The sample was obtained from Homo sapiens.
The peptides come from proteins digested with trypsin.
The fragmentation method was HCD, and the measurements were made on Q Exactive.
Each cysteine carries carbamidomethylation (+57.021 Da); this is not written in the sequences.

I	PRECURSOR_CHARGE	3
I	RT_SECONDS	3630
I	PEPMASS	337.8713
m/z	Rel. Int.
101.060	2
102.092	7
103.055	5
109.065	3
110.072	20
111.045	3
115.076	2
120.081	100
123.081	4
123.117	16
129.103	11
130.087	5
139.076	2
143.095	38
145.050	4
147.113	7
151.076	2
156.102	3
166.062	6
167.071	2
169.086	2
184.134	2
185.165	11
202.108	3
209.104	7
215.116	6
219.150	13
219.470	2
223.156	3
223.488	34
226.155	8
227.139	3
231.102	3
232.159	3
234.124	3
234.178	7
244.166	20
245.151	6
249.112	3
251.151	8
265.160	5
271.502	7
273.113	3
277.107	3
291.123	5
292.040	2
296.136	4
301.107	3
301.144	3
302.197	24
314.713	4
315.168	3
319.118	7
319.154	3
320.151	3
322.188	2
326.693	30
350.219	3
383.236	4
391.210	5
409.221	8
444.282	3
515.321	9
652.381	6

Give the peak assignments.
110.072 imm(H); 120.081 imm(F); 129.103 y1-H2O+; 130.087 y1-NH3+; 147.113 y1+; 209.104 int(HA); 219.150 a2+; 223.156 int(IH-CO); 226.155 y2-H2O+; 227.139 y2-NH3+; 244.166 y2+; 251.151 int(IH); 296.136 int(HAS); 322.188 int(IHA); 326.693 y6++; 350.219 int(VIH); 383.236 y7++; 409.221 int(IHAS); 444.282 y4+; 515.321 y5+; 652.381 y6+

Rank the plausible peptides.
  FVIHASLPK | very high